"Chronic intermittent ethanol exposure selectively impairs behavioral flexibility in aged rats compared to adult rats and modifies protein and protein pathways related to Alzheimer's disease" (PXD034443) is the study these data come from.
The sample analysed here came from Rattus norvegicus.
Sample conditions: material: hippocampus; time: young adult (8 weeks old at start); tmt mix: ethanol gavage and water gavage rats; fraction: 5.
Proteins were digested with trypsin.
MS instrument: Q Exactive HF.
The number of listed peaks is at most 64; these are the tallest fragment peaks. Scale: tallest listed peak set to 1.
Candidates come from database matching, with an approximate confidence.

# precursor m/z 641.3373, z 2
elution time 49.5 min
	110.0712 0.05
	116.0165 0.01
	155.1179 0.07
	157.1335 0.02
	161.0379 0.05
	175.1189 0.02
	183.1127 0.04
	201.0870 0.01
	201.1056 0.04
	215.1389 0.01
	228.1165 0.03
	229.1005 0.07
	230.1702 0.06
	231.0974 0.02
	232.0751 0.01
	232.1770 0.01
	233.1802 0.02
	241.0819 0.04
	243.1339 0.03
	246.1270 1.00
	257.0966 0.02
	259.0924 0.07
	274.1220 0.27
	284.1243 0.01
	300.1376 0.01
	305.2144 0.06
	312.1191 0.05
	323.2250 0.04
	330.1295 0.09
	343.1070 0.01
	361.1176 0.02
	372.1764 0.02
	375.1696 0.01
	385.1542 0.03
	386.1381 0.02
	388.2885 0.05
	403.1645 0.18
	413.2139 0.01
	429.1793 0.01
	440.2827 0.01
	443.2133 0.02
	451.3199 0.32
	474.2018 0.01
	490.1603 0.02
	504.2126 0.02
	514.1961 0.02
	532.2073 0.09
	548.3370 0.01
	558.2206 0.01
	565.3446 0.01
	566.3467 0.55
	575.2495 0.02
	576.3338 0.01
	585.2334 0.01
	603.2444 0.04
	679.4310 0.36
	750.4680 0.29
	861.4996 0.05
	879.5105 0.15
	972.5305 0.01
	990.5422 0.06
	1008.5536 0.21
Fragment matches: 451.3199 [y1]; 566.3467 [y2]; 679.4310 [y3]; 750.4680 [y4]; 879.5105 [y5]; 1008.5536 [y6]; 274.1220 [b2]; 403.1645 [b3]; 532.2073 [b4]; 603.2444 [b5]; 548.3370 [y2-H2O]; 861.4996 [y5-H2O]; 990.5422 [y6-H2O]; 385.1542 [b3-H2O]; 514.1961 [b4-H2O]; 585.2334 [b5-H2O]; 246.1270 [a2]; 375.1696 [a3]; 504.2126 [a4]; 575.2495 [a5]; 201.0870 [int EA]; 215.1389 [int IE-CO]; 231.0974 [int EE-CO]; 241.0819 [int EE-H2O]; 243.1339 [int IE]; 259.0924 [int EE]; 312.1191 [int EEA-H2O]; 330.1295 [int EEA]; 372.1764 [int IEE]; 443.2133 [int IEEA]; 305.2144 [intact tag]
Ranked matches: {"C(cam)IEEAIDK(tmtpro)": "99%"}
PTMs: carbamidomethylation on C1 and a TMTpro tag on K8
Theoretical neutral mass: 1280.6607 Da
Precursor error: -0.5 ppm
Explained intensity: 84%
Backbone bonds with an ion: 6 of 7